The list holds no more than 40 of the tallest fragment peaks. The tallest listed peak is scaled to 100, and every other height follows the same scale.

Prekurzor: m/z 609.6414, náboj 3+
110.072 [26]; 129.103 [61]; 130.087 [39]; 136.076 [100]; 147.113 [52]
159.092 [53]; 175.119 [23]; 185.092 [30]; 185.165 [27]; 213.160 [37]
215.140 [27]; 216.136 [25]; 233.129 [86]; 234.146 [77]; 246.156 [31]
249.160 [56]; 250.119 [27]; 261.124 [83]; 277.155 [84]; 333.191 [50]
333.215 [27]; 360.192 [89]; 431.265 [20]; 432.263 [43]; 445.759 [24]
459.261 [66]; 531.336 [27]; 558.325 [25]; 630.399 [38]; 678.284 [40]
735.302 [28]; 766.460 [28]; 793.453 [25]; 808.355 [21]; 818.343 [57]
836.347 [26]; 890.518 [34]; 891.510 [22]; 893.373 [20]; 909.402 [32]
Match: NYREDGTTPYVVVWK - 0.99
Modified residues: none
Molecular formula: C84H123N21O25
Calculated monoisotopic mass: 1825.8999 Da
Precursor error: +1.4 ppm
Cleavages seen: 10 of 14
Protein: Translationally-controlled tumor protein homolog (NCU06464, Q7RYV5)
Protein positions: 148-162
Organism: Neurospora crassa
Observed mass: 1825.902 Da
Stretches of unproven order: N1-D5
Ion assignments: [(147.113, "y1"), (333.191, "y2"), (432.263, "y3"), (531.336, "y4"), (630.399, "y5"), (793.453, "y6"), (890.518, "y7"), (445.759, "y7^2"), (678.284, "b5"), (735.302, "b6"), (836.347, "b7"), (129.103, "y1-H2O"), (130.087, "y1-NH3"), (818.343, "b7-H2O"), (250.119, "a2"), (808.355, "a7"), (360.192, "int(PYV)"), (459.261, "int(PYVV)"), (558.325, "int(PYVVV)"), (136.076, "Imm-Y"), (159.092, "Imm-W")]

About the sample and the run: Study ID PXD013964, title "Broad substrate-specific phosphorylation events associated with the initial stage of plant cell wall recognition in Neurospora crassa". The sample is from Neurospora crassa. Conditions of this sample: strain: FGSC 2489; genotype: wild type; medium: Vogel's salts, pre-grown on 2% sucrose; treatment: D-galacturonic acid + L-rhamnose; dose: 1 mM each; time: 2 minute. Proteins were proteolysed with trypsin. The experiment used Q Exactive as its mass spectrometer.